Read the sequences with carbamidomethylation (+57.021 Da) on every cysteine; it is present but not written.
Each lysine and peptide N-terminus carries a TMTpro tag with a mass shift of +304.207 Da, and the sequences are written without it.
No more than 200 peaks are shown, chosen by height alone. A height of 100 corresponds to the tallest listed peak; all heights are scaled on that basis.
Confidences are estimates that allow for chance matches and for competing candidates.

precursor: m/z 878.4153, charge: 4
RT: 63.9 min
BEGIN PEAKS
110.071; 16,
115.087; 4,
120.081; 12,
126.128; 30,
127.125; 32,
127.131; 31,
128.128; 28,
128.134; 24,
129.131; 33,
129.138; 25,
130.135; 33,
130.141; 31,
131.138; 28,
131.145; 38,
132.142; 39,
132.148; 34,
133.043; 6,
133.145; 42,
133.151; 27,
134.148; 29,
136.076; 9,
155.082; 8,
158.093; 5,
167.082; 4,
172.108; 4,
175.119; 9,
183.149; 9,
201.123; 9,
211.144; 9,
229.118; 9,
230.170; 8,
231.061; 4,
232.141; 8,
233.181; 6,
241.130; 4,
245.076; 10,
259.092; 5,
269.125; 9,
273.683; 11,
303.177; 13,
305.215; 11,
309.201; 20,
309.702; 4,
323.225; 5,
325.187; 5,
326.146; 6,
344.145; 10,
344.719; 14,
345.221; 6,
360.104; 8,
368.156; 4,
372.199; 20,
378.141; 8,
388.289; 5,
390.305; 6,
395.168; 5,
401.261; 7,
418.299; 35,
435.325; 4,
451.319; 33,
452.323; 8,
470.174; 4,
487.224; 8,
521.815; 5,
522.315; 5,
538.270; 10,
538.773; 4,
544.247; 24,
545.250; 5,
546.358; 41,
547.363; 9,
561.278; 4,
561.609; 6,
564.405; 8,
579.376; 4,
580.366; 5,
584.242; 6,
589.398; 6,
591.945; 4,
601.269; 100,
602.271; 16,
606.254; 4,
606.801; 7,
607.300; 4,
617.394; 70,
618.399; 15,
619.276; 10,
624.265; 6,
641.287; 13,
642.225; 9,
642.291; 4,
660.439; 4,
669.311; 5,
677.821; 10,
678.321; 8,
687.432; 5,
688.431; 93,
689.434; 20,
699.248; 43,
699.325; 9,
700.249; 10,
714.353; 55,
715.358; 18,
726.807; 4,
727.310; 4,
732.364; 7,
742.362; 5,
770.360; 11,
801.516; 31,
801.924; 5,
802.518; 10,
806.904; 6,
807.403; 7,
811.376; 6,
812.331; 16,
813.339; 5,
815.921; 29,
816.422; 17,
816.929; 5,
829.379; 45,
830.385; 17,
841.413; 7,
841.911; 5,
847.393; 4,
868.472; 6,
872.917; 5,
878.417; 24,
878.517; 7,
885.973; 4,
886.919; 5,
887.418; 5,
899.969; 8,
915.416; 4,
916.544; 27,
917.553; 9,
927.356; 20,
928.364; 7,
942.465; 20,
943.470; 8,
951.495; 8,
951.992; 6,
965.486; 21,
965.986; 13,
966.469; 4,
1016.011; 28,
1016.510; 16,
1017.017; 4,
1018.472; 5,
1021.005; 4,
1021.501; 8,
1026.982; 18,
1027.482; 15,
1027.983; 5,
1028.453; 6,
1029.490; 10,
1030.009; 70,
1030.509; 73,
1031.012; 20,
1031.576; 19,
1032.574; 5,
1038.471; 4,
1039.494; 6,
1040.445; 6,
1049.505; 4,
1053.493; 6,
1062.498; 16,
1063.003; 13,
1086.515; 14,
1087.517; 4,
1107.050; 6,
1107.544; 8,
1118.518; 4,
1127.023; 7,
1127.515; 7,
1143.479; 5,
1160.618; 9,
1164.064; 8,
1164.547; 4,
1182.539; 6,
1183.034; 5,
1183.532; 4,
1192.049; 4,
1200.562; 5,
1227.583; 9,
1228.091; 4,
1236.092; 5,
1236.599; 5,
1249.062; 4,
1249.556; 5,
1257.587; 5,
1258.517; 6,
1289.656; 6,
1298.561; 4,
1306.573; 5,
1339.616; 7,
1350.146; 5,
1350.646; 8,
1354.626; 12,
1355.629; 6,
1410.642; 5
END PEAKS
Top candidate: LQAALDDEEAGGRPAMEPGNGSLDLGGDS[+79.9663]AGR
Assignment confidence: 0.90
Bonds covered: 24 of 31 | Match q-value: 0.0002 | Source protein: Heterogeneous nuclear ribonucleoprotein U (HNRNPU, Q00839) | Measured neutral mass: 3509.632 Da | Order not fixed by the main ion series: A10-R13, P14-A15, P18-G19, G21-S22, G27-D28
Peak identities:
mz,ion
175.119,y1
232.141,y2
303.177,y3
470.174,y4
642.225,y6
699.248,y7
812.331,y8
927.356,y9
1040.445,y10
726.807,y15(2+)
418.299,b1
546.358,b2
617.394,b3
688.431,b4
801.516,b5
916.544,b6
1031.576,b7
1160.618,b8
1289.656,b9
815.921,b13(2+)
899.969,b15(2+)
965.486,b16(2+)
1030.009,b17(2+)
1107.050,b19(2+)
1164.064,b20(2+)
1236.092,b22(2+)
1350.146,b24(2+)
158.093,y1-NH3
372.199,y4-H3PO4
487.224,y5-H3PO4
544.247,y6-H3PO4
601.269,y7-H3PO4
714.353,y8-H3PO4
829.379,y9-H3PO4
942.465,y10-H3PO4
1029.490,y11-H3PO4
1086.515,y12-H3PO4
584.242,y12-NH3(2+)
1200.562,y13-H3PO4
1257.587,y14-H3PO4
1354.626,y15-H3PO4
677.821,y15-H3PO4(2+)
1026.982,y22-H3PO4(2+)
1062.498,y23-H3PO4(2+)
1127.023,y24-H3PO4(2+)
1249.062,y26-H3PO4(2+)
1306.573,y27-H3PO4(2+)
807.403,b13-NH3(2+)
1021.005,b17-H2O(2+)
1021.501,b17-NH3(2+)
1227.583,b22-NH3(2+)
390.305,a1
589.398,a3
660.439,a4
155.082,int. PG
201.123,int. SL
229.118,int. LD
231.061,int. DD
245.076,int. DE
259.092,int. EE
269.125,int. PGN
326.146,int. PGNG
344.145,int. LDD
360.104,int. DDE
305.215,cleaved tag
126.128,tag reporter
127.125,tag reporter
127.131,tag reporter
128.128,tag reporter
128.134,tag reporter
129.131,tag reporter
129.138,tag reporter
130.135,tag reporter
130.141,tag reporter
131.138,tag reporter
131.145,tag reporter
132.142,tag reporter
132.148,tag reporter
133.145,tag reporter
133.151,tag reporter
134.148,tag reporter
545.250,y6-H3PO4 iso1
547.363,b2 iso1
602.271,y7-H3PO4 iso1
618.399,b3 iso1
678.321,y15-H3PO4(2+) iso1
689.434,b4 iso1
700.249,y7 iso1
715.358,y8-H3PO4 iso1
727.310,y15(2+) iso1
802.518,b5 iso1
813.339,y8 iso1
816.422,b13(2+) iso1
816.929,b13(2+) iso2
830.385,y9-H3PO4 iso1
917.553,b6 iso1
928.364,y9 iso1
943.470,y10-H3PO4 iso1
965.986,b16(2+) iso1
1027.482,y22-H3PO4(2+) iso1
1027.983,y22-H3PO4(2+) iso2
1030.509,b17(2+) iso1
1031.012,b17(2+) iso2
1032.574,b7 iso1
1063.003,y23-H3PO4(2+) iso1
1087.517,y12-H3PO4 iso1
1107.544,b19(2+) iso1
1228.091,b22-NH3(2+) iso1
1236.599,b22(2+) iso1
1249.556,y26-H3PO4(2+) iso1
1350.646,b24(2+) iso1
1355.629,y15-H3PO4 iso1

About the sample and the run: Material from Homo sapiens was analysed. Conditions of this sample: strain: HEC-50B; material: cells; time: 12 days culture; extract: phosphopeptides (Fe-NTA enrichment); mixed conditions: wild type and MAPK14 knockout, 2D monolayer and 3D spheroid; fraction: 1. Proteolysis was carried out with trypsin. Instrument used: Orbitrap Exploris 480. Fragmentation used: HCD.